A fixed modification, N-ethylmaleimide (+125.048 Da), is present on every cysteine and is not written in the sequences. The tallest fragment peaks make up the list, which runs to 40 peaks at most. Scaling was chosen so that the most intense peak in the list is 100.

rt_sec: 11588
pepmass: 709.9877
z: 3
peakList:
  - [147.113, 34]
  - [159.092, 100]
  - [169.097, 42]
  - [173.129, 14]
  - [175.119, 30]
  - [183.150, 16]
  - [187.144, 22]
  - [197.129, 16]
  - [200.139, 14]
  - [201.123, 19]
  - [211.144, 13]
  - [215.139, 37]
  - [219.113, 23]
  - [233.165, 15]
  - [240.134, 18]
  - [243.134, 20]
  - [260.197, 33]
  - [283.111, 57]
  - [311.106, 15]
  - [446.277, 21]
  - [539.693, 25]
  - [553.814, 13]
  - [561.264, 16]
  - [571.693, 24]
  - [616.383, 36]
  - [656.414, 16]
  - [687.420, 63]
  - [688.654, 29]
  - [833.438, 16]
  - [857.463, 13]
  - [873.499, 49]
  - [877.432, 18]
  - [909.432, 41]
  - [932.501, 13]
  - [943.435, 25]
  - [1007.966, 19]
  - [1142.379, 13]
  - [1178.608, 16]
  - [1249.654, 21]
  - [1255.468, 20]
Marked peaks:
- y(1), 147.113
- W immonium, 159.092
- y(2), 260.197
- a(2), 283.111
- b(2), 311.106
- y(3), 446.277
- b(9)²⁺, 571.693
- y(5), 616.383
- y(6), 687.420
- prec-CH4SO³⁺, 688.654
- y(7), 873.499
- y(15)-CH4SO²⁺, 877.432
- y(15)²⁺, 909.432
- b(9), 1142.379
- b(10), 1255.468
Sequence: M(+15.99)YSSM(+15.99)HEEDLWAGLWLK
Probability correct: 99%
PTMs: oxidation on M1 and oxidation on M5 | Formula: C96H138N22O29S2 | Mass error: -1.4 ppm | Bonds covered: 8 of 16 | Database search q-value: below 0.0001 | Source protein: Transcription-associated protein 1 (Nipped-A, Q8I8U7) | Protein positions: 2667-2683 | Species: Drosophila melanogaster

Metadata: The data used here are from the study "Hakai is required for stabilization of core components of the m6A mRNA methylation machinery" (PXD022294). Species sampled: Drosophila melanogaster. The sample: strain: S2R+; material: cells; genotype: control knockdown (lacZ dsRNA). Protease used: trypsin. The instrument was Q Exactive Plus, and the fragmentation method was HCD.